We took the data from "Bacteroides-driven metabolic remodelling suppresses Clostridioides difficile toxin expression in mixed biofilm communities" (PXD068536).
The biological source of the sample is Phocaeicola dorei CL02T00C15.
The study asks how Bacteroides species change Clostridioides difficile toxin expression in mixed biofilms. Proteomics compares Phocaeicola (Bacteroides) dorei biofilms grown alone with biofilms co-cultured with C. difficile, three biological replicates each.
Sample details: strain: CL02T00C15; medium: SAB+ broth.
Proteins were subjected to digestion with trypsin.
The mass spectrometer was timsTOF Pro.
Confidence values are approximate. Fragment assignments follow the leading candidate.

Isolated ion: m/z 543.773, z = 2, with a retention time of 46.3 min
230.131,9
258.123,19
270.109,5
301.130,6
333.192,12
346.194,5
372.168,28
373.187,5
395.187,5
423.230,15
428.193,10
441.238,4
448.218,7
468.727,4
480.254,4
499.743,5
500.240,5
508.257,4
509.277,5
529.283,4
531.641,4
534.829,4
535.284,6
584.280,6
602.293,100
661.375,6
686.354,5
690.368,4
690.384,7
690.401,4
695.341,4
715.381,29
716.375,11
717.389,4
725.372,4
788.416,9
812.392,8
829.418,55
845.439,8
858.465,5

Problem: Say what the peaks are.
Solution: 333.192 y2 +WK | 448.218 y3 +D | 602.293 y5 +PG | 715.381 y6 +L | 829.418 y7 +N | 508.257 y8²⁺ +W | 258.123 b2 +AW | 372.168 b3 +N | 584.280 y5-H2O | 812.392 y7-NH3 | 499.743 y8-NH3²⁺ | 230.131 a2 | 270.109 internal-PGD | 301.130 internal-WN | 500.240 y8-NH3²⁺ isotope

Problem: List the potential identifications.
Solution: AWNLPGDWK
Estimated confidence: high, 99%